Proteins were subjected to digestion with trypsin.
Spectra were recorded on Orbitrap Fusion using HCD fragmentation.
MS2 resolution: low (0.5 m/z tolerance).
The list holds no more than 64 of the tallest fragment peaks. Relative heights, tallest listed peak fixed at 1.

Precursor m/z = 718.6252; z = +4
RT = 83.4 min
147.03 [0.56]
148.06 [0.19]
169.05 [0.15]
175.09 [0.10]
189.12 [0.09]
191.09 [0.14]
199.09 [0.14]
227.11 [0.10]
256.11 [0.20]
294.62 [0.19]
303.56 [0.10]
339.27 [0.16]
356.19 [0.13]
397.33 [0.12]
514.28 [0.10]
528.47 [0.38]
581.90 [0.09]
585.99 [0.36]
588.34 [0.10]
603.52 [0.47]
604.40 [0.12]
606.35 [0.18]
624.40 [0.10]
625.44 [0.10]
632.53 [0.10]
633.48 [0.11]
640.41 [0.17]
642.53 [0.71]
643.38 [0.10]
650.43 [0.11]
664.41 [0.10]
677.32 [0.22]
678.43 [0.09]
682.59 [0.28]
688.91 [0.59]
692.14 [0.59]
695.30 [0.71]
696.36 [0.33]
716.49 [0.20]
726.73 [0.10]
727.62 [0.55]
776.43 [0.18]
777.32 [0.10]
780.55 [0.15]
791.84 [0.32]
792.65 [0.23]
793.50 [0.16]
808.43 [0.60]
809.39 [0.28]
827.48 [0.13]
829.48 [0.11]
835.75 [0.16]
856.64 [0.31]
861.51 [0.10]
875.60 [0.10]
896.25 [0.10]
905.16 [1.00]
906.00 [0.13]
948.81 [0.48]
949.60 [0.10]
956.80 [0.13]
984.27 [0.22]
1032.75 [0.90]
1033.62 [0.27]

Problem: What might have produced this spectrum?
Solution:
  HLGQTSALPASPEEAVLDYVPNPRPGR (prob. 99%)

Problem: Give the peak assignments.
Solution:
175.09  y1
397.33  y7²⁺
585.99  y10²⁺
642.53  y11²⁺
692.14  y12²⁺
727.62  y13²⁺
791.84  y14²⁺
856.64  y15²⁺
905.16  y16²⁺
948.81  y17²⁺
984.27  y18²⁺
1032.75  y19²⁺
688.91  y19³⁺
624.40  b6
695.30  b7
808.43  b8
776.43  y7-NH3
606.35  b6-H2O
677.32  b7-H2O
528.47  y14³⁺ or y9²⁺
678.43  b7-H2O iso1
777.32  y7-NH3 iso1
809.39  b8 iso1

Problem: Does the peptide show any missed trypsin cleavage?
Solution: It has none.

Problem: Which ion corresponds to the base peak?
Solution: m/z 905.16 = y16²⁺; the last 16 residues (PEEAVLDYVPNPRPGR), charge 2+.

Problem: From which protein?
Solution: NADPH-dependent 7-cyano-7-deazaguanine reductase (queF, A0A147J8M8, Sphingomonas sanguinis), residues 6 to 32.

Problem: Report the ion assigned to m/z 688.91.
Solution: m/z 688.91 is labelled y19³⁺, which refers to the last 19 residues (PASPEEAVLDYVPNPRPGR), charge 3+.